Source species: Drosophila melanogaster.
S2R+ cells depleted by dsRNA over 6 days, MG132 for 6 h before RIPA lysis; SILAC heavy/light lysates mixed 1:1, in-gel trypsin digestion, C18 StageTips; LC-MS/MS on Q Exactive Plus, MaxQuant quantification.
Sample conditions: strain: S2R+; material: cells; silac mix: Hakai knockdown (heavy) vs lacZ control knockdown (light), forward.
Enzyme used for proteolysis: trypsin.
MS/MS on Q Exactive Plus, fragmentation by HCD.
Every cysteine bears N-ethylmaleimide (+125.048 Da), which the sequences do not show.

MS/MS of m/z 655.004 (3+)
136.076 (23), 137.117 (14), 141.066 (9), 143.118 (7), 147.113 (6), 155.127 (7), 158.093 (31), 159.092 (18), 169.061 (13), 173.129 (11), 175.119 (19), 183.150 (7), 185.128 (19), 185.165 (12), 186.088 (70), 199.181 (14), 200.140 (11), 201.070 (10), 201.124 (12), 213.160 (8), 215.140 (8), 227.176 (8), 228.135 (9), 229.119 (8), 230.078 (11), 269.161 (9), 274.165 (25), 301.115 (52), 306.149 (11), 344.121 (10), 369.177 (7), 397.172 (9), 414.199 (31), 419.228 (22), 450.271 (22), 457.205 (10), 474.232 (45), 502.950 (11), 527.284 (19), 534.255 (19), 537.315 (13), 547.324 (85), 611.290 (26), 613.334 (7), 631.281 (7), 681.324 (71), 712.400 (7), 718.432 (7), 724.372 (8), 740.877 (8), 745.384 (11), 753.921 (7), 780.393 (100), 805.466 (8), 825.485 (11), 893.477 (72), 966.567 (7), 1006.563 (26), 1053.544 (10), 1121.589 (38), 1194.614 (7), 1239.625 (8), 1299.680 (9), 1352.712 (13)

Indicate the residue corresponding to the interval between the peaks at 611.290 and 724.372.
A residue mass of 113.084, that of leucine or isoleucine (L/I), matches the observed gap of 113.082.

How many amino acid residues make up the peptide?
Residues: 15.

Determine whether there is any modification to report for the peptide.
Modifications to report: none.

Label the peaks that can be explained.
y1 +R: 175.119
y4 +PSD: 474.232
y5 +H: 611.290
y5++: 306.149
y6 +L: 724.372
b5: 613.334
b6 +V: 712.400
b7 +L: 825.485
b8 +C: 1053.544
b9 +W: 1239.625
b10 +L: 1352.712
b11++ +H: 745.384
y1-NH3: 158.093
y4-NH3: 457.205
imm W: 159.092

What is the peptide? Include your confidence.
#1 IRDLDVLCWLHPSDR (prob. 0.99)

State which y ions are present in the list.
y1, y4, y5 and y6.